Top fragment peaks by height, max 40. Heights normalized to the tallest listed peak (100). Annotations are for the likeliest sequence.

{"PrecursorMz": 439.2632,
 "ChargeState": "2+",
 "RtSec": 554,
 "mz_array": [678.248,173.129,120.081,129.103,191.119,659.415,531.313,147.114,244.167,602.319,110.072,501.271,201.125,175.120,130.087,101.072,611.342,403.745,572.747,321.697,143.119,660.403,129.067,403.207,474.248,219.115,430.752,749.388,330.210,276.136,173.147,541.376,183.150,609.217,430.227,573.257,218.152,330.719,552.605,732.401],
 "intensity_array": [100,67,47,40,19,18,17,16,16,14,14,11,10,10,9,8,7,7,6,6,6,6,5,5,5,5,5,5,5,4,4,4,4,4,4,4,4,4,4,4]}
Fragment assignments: 147.114 -> y1 +K, 218.152 -> y2 +A, 531.313 -> y5 +AEL, 659.415 -> y6 +K, 330.210 -> y6^2+, 403.745 -> y7^2+ +F, 219.115 -> b2 +AF, 129.103 -> y1-H2O, 130.087 -> y1-NH3, 201.125 -> y2-NH3, 321.697 -> y6-NH3^2+, 191.119 -> a2, 430.752 -> prec-NH3^2+, 120.081 -> imm(F)
Candidates, best first:
#1 AFKAELAK (99%)
Chemical formula: C41H68N10O11; Monoisotopic mass: 876.5069 Da; Precursor error: +5.6 ppm; Explained intensity: 39%; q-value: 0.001; Organism: Acididesulfobacillus acetoxydans
Likely also present: GAFTGAEPK, charge 2, m/z 439.23; its peaks: 129.067 -> b2, 244.167 -> y2, 276.136 -> b3, 501.271 -> y5, 602.319 -> y6, 749.388 -> y7

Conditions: Sample: Acididesulfobacillus acetoxydans. The sample: strain: DSM 29876; material: cells; medium: anoxic basal medium with glycerol and yeast extract; time: mid-exponential phase; treatment: sulfate as electron acceptor (20 mM sulfate). Proteolytic enzyme: trypsin. Mass spectrometer Orbitrap Exploris 480, fragmentation HCD.